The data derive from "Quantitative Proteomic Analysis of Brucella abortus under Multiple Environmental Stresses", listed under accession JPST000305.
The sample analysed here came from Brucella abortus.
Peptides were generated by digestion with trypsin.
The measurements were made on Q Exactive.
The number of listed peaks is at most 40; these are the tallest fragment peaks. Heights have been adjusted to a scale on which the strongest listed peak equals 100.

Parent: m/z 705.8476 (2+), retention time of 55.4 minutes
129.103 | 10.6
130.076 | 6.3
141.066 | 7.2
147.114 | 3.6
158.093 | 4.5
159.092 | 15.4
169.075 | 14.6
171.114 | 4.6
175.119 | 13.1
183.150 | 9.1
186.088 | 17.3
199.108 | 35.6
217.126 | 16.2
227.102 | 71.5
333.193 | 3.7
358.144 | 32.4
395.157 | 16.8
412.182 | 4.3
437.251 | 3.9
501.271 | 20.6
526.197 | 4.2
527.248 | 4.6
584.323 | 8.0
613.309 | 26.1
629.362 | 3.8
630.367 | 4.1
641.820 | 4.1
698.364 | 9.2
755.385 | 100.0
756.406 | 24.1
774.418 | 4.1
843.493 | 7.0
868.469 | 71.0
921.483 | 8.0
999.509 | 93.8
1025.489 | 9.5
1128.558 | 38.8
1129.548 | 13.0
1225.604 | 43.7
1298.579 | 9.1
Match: ANPEMLGNFYVR
ID confidence: 0.99
Other contenders: nothing close
Mods: none; Calculated mass: 1409.6762 Da; Explained intensity: 75%; Source protein: AcrB/AcrD/AcrF multidrug efflux protein (BruAb1_1094, Q57D49); Protein positions: 755-766; Taxon: Brucella abortus; Order not shown by the fragments: A1-N2, Y10-V11
Fragment annotation:
175.119: y1+
437.251: y3+
584.323: y4+
698.364: y5+
755.385: y6+
868.469: y7+
999.509: y8+
1128.558: y9+
1225.604: y10+
613.309: y10++
186.088: b2+
412.182: b4+
395.157: b4-NH3+
526.197: b5-NH3+
158.093: a2+
171.114: internal LG
199.108: internal PE-CO
227.102: internal PE
358.144: internal PEM